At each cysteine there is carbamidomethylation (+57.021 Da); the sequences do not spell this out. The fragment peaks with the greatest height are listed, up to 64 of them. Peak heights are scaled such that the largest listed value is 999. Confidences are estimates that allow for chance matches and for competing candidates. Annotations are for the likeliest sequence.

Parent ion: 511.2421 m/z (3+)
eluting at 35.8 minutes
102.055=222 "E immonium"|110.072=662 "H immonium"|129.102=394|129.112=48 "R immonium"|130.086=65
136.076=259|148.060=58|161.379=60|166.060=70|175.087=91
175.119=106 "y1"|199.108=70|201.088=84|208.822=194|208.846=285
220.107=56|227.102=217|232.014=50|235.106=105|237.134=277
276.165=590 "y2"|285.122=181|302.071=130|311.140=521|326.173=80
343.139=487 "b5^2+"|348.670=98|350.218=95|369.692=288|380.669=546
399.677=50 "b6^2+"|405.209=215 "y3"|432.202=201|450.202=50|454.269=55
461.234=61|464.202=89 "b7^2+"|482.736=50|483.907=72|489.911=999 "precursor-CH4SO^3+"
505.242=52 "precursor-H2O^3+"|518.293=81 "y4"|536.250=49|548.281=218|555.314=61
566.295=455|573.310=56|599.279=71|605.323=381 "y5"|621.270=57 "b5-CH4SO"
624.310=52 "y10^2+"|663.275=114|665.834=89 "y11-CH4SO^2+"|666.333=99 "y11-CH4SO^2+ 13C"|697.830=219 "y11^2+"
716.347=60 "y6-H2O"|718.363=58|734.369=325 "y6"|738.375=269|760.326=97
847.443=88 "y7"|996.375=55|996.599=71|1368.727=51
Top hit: HM[Oxidation]REDIESIETR
Match probability: 99%
Lower-ranked matches: none close
PTMs: oxidation on M2; Molecular formula: C61H102N20O24S; Theoretical neutral mass: 1530.7097 Da; Error: -3.4 ppm

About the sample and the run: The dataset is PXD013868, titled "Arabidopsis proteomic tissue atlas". The sample originates from Arabidopsis thaliana. Sample details: strain: Columbia-0; genotype: wild type. The enzyme used for digestion was trypsin. Fragmentation by HCD; spectra measured on Q Exactive HF.